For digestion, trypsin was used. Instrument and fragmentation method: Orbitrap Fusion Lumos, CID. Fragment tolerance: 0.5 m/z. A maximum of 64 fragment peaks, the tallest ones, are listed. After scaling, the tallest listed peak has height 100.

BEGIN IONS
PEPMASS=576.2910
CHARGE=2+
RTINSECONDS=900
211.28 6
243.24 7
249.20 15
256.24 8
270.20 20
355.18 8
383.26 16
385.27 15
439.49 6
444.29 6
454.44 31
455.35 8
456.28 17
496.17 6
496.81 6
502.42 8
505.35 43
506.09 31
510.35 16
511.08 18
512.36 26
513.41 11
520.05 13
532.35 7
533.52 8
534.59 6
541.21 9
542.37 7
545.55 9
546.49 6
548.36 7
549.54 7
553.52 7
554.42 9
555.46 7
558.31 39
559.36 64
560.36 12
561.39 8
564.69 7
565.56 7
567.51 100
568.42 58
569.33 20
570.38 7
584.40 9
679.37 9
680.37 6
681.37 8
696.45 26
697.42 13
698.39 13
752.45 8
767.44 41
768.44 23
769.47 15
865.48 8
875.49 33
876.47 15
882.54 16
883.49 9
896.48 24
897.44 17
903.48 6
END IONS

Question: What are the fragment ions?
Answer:
270.20 y2 +HN
383.26 y3 +L
454.44 y4 +A
696.45 y6 +QN
767.44 y7 +A
896.48 y8 +E
505.35 y9^2 +L
256.24 b3 +AAL
385.27 b4 +E
456.28 b5 +A
584.40 b6 +Q
698.39 b7 +N
882.54 b9 +AL
510.35 b10^2 +H
679.37 y6-NH3
681.37 b7-NH3
752.45 b8-NH3
865.48 b9-NH3
567.51 precursor-H2O^2
455.35 y4+i
697.42 y6+i
768.44 y7+i
883.49 b9+i
897.44 y8+i

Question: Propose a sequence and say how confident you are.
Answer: AALEAQNALHN, almost certain, 99%